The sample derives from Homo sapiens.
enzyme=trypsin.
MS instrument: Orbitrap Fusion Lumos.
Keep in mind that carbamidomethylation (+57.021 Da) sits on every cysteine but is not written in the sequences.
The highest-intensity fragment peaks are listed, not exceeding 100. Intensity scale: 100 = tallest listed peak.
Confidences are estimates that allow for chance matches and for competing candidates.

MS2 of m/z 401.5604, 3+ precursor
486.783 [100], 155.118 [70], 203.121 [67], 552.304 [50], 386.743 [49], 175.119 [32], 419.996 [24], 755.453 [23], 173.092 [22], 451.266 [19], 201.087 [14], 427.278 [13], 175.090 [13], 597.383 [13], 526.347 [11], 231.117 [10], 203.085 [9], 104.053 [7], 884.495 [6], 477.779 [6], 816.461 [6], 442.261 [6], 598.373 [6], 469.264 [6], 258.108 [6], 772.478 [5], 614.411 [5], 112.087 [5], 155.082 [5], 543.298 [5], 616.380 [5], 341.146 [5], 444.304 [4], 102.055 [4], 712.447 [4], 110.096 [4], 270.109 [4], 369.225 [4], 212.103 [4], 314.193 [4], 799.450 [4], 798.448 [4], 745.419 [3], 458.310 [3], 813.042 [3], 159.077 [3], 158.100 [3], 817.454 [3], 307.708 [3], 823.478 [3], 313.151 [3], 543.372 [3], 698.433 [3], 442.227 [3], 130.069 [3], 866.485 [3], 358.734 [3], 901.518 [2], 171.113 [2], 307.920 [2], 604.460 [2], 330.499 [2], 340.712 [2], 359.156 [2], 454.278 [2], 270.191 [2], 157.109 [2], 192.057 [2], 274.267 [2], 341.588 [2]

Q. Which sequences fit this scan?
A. VMAEGTAVLRR
Match confidence: 0.99

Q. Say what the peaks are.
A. 486.78: y9++, 203.12: a2, 552.30: y10++, 386.74: y7++, 175.12: y1, 755.45: y7-NH3, 173.09: internal-TA, 451.27: y8++, 201.09: internal-AE, 427.28: y3-NH3, 175.09: internal-MA-CO, 597.38: y5-NH3, 526.35: y4-NH3, 231.12: b2, 203.09: internal-MA, 104.05: immonium M, 884.50: y8-NH3, 477.78: y9-H2O++, 442.26: y8-H2O++, 258.11: internal-AEG, 772.48: y7, 614.41: y5, 112.09: immonium R-NH3, 155.08: internal-TA-H2O, 543.30: y10-H2O++, 444.30: y3, 102.06: immonium E, 314.19: y2-NH3, 159.08: internal-GT, 307.71: y5++, 543.37: y4, 698.43: y6-NH3, 901.52: y8, 171.11: internal-AV, 359.16: internal-AEGT, 270.19: internal-LR, 157.11: y1-H2O